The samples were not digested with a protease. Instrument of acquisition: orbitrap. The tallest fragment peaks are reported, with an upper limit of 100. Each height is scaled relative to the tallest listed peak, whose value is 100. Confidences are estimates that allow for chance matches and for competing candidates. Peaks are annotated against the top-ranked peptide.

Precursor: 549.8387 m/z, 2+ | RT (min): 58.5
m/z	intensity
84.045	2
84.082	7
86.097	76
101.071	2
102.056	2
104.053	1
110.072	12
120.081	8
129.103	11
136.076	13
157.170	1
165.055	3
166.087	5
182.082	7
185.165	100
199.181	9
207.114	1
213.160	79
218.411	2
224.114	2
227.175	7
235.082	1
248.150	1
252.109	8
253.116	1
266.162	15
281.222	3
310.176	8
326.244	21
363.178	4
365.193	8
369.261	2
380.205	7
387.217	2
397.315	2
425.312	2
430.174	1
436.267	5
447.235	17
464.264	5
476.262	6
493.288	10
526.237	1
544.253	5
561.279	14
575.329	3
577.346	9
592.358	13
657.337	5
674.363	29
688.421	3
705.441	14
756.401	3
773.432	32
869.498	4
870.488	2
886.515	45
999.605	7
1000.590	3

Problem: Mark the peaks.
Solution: 182.082 = y1 +Y | 310.176 = y2 +K | 447.235 = y3 +H | 561.279 = y4 +N | 674.363 = y5 +I | 773.432 = y6 +V | 387.217 = y6(2+) | 886.515 = y7 +L | 999.605 = y8 +L | 213.160 = b2 +VL | 326.244 = b3 +L | 425.312 = b4 +V | 544.253 = y4-17 | 657.337 = y5-17 | 756.401 = y6-17 | 185.165 = a2 | 397.315 = a4 | 199.181 = internal-LL-28 | 224.114 = internal-NH-28 | 227.175 = internal-LL | 252.109 = internal-NH | 266.162 = internal-HK | 365.193 = internal-INH | 380.205 = internal-NHK | 464.264 = internal-VINH | 493.288 = internal-INHK | 84.082 = imm(K-17) | 86.097 = imm(L/I) | 110.072 = imm(H) | 136.076 = imm(Y)

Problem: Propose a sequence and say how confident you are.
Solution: {"VLLVINHKY": "secure, 99%"}

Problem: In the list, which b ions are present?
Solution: b2, b3 and b4.

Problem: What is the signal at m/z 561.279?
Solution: That's y4 at m/z 561.279, in other words the last 4 residues (NHKY), charge 1+.

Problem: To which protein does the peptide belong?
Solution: Cell cycle control protein 50A (TMEM30A, Q9NV96), residues 342 to 350.